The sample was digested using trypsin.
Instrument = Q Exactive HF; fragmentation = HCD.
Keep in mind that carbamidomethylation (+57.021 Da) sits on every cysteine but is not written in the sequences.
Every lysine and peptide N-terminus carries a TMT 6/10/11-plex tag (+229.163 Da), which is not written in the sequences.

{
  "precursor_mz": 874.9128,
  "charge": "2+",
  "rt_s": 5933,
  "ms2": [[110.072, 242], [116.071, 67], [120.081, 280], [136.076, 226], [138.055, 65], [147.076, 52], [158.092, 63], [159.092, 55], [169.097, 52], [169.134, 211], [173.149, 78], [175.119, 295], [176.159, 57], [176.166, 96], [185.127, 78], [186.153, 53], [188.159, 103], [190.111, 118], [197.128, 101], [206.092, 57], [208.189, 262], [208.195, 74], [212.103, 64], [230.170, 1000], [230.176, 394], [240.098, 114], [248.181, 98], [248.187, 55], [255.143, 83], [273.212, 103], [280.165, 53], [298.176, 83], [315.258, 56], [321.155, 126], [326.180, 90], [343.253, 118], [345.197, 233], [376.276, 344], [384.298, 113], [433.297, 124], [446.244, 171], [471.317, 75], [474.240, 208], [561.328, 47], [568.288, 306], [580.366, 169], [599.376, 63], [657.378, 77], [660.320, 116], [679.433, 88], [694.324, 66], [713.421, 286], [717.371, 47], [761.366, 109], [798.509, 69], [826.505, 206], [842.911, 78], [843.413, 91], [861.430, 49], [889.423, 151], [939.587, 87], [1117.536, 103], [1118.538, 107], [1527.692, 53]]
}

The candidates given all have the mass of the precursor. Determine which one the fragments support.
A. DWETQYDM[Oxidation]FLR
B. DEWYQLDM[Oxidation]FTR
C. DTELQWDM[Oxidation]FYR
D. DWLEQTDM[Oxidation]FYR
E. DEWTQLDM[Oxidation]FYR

Which one? E, DEWTQLDM[Oxidation]FYR.

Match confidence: secure
Marked peaks: 175.119: y1, 345.197: b1, 474.240: b2, 660.320: b3, 761.366: b4, 889.423: b5, 1117.536: b7, 158.092: y1-NH3, 321.155: y2-NH3, 568.288: y4-CH4SO, 446.244: a2, 861.430: a5, 842.911: prec-CH4SO++, 120.081: imm F, 136.076: imm Y, 159.092: imm W, 230.170: tag ion, 843.413: prec-CH4SO++ iso1, 1118.538: b7 iso1